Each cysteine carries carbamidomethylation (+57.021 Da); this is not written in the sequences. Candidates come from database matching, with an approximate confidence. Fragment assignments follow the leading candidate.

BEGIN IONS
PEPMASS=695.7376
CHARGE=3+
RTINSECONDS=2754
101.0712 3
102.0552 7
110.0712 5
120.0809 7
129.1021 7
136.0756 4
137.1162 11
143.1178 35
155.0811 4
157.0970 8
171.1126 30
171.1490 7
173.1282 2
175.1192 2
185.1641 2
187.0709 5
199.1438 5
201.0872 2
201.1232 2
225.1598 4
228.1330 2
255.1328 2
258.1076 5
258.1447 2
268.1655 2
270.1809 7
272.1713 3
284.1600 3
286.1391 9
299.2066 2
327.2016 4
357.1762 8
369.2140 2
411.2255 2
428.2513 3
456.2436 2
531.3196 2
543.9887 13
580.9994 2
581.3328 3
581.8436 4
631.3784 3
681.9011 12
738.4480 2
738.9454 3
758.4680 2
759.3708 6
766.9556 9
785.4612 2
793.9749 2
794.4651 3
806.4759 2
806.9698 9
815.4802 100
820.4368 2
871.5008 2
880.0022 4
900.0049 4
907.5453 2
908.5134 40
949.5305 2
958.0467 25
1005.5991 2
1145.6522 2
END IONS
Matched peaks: 175.1192 (y1 +R), 272.1713 (y2 +P), 531.3196 (y9^2+), 581.8436 (y10^2+ +T), 631.3784 (y11^2+ +V), 681.9011 (y12^2+ +T), 738.4480 (y13^2+ +I), 766.9556 (y14^2+ +G), 815.4802 (y15^2+ +P), 880.0022 (y16^2+ +E), 908.5134 (y17^2+ +G), 958.0467 (y18^2+ +V), 171.1126 (b2 +AV), 270.1809 (b3 +V), 327.2016 (b4 +G), 456.2436 (b5 +E), 794.4651 (y7-NH3), 907.5453 (y8-NH3), 1145.6522 (y10-NH3), 806.4759 (y15-H2O^2+), 806.9698 (y15-NH3^2+), 900.0049 (y17-NH3^2+), 949.5305 (y18-NH3^2+), 143.1178 (a2), 299.2066 (a4), 428.2513 (a5), 129.1021 (internal VG-CO), 155.0811 (internal PG), 157.0970 (internal VG), 171.1490 (internal VV-CO), 173.1282 (internal TV-CO), 187.0709 (internal GE), 199.1438 (internal VV), 201.1232 (internal TV), 268.1655 (internal PGI), 286.1391 (internal VGE), 369.2140 (internal PGIT), 102.0552 (imm. E), 110.0712 (imm. H), 738.9454 (y13^2+ isotope)
Putative IDs:
#1 AVVGEPGITVTHLAVNRVPR 0.99
Mods: none; Chemical formula: C92H157N29O26; Explained intensity: 80%; Bond coverage: 12 of 19; Protein: Transketolase (TKT, P29401); Position in protein: 575-594; Organism: Homo sapiens; Neutral mass: 2084.191 Da; Order not fixed by the main ion series: A1-V2, H12-V18

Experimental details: Sample from Homo sapiens. Sample conditions: strain: MCF-7; material: cell lysate; method: SILAC, Q Exactive; silac pair: MCF-7 vs MCF-7 control. Fragmentation type: HCD.